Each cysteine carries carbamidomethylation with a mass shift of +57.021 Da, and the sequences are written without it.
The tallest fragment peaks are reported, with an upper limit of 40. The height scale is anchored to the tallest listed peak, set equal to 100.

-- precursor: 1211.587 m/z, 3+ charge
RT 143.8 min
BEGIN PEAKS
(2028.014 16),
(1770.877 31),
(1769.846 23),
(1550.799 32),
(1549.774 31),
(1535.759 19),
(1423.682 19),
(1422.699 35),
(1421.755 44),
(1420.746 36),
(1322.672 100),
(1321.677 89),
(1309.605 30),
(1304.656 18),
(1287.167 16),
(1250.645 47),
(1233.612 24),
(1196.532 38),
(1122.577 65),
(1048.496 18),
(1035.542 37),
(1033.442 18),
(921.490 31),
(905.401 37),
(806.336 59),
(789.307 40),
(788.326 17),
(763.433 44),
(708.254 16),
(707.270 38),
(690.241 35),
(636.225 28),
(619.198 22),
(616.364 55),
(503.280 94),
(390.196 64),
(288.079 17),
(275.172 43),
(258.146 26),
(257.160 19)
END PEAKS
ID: DGDYNAAVVQYLLLAEQGYEVAQSNSAFILDQK
ID confidence: 99%
Competing matches: nothing close
Elemental formula: C162H246N40O55; Calculated monoisotopic mass: 3631.7682 Da; From protein: Protein sel-1 homolog 1 (Sel1l, G3HA80); Residues: 568-600; Species: Cricetulus griseus
Fragment matches:
- 1322.672: y12 M+1
- 503.280: y4
- 1321.677: y12
- 1122.577: y10
- 390.196: y3
- 806.336: b8
- 616.364: y5
- 1250.645: y11
- 1421.755: y13 M+1
- 763.433: y6
- 275.172: y2
- 789.307: b8-NH3
- 1196.532: b11
- 707.270: b7
- 1035.542: y9
- 905.401: b9
- 1420.746: y13
- 690.241: b7-NH3
- 1422.699: b13
- 921.490: y8
- 1549.774: y14
- 1309.605: b12
- 636.225: b6
- 258.146: y2-NH3
- 1233.612: y11-NH3
- 1769.846: y16
- 619.198: b6-NH3
- 1535.759: b14
- 257.160: y2-H2O
- 1304.656: y12-NH3
- 1033.442: b10
- 788.326: b8-H2O
- 288.079: b3

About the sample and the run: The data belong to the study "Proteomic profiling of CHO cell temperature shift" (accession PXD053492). Source organism: Cricetulus griseus. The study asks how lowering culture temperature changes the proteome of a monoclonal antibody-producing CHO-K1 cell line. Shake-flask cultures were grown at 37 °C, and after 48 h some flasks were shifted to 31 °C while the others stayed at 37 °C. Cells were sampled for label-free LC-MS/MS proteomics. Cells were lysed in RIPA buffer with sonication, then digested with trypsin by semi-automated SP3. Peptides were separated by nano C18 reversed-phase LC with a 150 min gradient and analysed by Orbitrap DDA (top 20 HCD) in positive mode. Experimental condition: strain: CHO-K1 (monoclonal antibody producing); material: cells; medium: SFM-II; treatment: temperature shift to 31 °C. Digested with trypsin. MS2 spectra: HCD, acquired on Orbitrap Eclipse.